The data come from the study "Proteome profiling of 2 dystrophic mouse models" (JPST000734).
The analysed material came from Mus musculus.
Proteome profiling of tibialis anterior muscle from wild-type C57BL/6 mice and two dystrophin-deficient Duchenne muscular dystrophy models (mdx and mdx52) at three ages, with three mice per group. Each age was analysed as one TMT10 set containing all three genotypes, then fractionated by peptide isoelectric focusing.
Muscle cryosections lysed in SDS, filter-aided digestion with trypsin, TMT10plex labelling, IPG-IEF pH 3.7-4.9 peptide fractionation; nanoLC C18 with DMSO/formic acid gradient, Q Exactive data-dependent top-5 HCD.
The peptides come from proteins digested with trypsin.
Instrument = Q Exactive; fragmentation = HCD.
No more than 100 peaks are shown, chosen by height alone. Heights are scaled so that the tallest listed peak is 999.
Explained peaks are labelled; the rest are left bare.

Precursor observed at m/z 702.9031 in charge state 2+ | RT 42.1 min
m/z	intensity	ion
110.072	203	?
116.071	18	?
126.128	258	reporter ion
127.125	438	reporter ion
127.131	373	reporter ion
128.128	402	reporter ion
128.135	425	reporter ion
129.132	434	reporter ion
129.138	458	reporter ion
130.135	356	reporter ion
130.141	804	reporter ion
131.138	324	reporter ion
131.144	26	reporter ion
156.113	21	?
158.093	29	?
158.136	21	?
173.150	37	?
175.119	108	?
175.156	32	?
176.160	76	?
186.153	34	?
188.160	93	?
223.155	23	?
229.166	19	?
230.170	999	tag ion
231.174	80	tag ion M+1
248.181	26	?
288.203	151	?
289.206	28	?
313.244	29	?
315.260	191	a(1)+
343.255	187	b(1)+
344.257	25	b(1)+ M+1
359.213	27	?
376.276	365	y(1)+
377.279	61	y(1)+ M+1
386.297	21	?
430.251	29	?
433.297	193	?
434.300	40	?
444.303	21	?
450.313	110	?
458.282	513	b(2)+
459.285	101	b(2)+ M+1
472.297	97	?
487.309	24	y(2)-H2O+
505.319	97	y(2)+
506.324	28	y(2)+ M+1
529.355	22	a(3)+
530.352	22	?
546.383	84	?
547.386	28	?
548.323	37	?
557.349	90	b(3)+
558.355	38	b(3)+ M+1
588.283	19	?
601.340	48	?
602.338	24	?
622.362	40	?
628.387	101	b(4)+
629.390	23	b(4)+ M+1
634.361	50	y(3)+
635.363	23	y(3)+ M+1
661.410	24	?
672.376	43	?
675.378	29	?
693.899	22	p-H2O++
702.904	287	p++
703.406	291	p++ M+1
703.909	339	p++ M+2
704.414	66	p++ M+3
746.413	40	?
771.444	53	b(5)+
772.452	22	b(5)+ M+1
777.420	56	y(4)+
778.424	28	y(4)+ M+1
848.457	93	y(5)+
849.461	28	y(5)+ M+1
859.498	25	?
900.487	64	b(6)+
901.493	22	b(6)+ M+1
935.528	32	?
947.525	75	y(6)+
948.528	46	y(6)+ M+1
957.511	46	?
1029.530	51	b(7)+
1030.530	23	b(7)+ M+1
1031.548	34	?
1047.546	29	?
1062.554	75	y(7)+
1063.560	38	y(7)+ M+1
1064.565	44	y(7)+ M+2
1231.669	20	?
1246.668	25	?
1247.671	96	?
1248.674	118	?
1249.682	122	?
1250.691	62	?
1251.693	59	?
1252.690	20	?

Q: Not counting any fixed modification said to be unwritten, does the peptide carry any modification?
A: Yes, the peptide is modified: a TMT 6/10/11-plex tag on the N-terminus, methylation on E5 and a TMT 6/10/11-plex tag on K8.

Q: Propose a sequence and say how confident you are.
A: [TMT6plex]-IDVAE[Methyl]EEK[TMT6plex]
Confidence: 90%
Competing matches: none found

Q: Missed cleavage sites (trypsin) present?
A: No.

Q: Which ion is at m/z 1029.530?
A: The ion at m/z 1029.530 is b(7)+, corresponding to the first 7 residues (IDVAEEE), charge 1+.

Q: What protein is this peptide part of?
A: Troponin I, fast skeletal muscle (Tnni2, P13412), residues 72 to 79.

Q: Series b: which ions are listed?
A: b1, b2, b3, b4, b5, b6 and b7.